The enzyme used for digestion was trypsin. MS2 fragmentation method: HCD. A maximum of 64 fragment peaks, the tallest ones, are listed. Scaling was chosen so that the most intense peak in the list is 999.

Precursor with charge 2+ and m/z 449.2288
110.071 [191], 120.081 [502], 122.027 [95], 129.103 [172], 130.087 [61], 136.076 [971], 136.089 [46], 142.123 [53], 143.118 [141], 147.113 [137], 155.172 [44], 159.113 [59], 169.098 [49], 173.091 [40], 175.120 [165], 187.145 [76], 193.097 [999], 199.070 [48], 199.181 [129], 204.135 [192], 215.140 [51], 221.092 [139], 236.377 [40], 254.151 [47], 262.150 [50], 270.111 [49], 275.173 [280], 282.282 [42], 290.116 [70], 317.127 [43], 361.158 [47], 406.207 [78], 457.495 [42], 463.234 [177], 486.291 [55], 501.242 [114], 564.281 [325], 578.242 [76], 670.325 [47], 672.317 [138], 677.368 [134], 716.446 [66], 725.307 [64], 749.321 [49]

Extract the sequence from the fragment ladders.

Precursor m/z = 449.2288, charge = 2+, neutral mass = 896.443 Da.

Stepping through the y ions from the C-terminus, beginning from water plus a proton (19.018):
y1 147.113: +128.095 = K
y2 204.135: +57.022 = G
y3 275.173: +71.038 = A
y4 406.207: +131.034 = M
y5 463.234: +57.027 = G
y6 564.281: +101.047 = T
y7 677.368: +113.087 = L/I
Gap from the last y ion to MH+: 220.08 = maybe G + Y; order not shown

Partial sequence: <220.08>LTGMAGK. L = Leu or Ile.

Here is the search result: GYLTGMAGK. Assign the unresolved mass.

Gap 220.08 -> GY (220.085)
Whole peptide: calculated 896.443 Da, measured 896.443.

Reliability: 99%
Peak annotations: 193.097 is a2+ | 136.076 is immonium Y | 564.281 is y6+ | 275.173 is y3+ | 204.135 is y2+ | 463.234 is y5+ | 129.103 is y1-H2O+ | 221.092 is b2+ | 147.113 is y1+ | 677.368 is y7+ | 406.207 is y4+ | 187.145 is int LT-CO | 290.116 is int TGM | 130.087 is y1-NH3+ | 215.140 is int LT | 361.158 is int TGMA | 317.127 is int GMAG